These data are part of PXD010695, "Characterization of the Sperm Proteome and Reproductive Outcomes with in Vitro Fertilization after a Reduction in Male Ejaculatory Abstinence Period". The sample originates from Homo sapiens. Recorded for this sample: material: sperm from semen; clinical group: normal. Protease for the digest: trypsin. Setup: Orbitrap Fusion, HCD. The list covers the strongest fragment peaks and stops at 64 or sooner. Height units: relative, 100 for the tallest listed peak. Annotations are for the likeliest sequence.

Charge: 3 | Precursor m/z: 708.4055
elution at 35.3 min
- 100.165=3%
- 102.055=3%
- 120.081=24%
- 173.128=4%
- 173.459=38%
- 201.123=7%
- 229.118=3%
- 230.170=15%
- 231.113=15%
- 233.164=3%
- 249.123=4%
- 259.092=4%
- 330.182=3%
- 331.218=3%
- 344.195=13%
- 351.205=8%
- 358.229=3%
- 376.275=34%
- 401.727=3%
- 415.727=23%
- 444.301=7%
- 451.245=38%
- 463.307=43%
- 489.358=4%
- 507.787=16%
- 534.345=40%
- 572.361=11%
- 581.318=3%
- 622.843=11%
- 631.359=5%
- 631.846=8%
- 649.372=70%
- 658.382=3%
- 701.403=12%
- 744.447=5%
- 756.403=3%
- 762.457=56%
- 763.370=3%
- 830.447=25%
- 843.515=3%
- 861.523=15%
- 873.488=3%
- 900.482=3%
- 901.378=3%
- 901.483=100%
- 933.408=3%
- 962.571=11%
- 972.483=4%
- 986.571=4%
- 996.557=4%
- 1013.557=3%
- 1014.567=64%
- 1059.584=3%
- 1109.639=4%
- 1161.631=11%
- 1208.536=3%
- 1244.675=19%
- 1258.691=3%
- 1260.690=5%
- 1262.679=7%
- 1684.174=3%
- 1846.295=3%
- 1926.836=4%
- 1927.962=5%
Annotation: b6 at 901.483; y4 at 649.372; b7 at 1014.567; y5 at 762.457; y2 at 463.307; y3 at 534.345; y1 at 376.275; b5 at 830.447; Imm-F at 120.081; b9-H2O at 1244.675; tag ion at 230.170; FT-H2O internal at 231.113; y6 at 861.523; b4 at 701.403; b8 at 1161.631; b3 at 572.361; y7 at 962.571; TV internal at 201.123; b2 at 444.301; b9 at 1262.679; y4-H2O at 631.359; y5-H2O at 744.447; TV-CO internal at 173.128; FT internal at 249.123; a7 at 986.571; b7-H2O at 996.557; EE internal at 259.092; y8 at 1109.639; y6-H2O at 843.515; Imm-E at 102.055; LD internal at 229.118; b1 at 331.218; a6 at 873.488
Likeliest peptide: [TMT6plex]-TIQEEALFTVLDASK[TMT6plex], 0.99
Modifications: a TMT 6/10/11-plex tag on the N-terminus and a TMT 6/10/11-plex tag on K15 | Molecular formula: C90[13C]8H161N19[15N]2O30 | Theoretical neutral mass: 2122.1927 Da | Matched intensity: 73% | Neutral mass: 2122.195 Da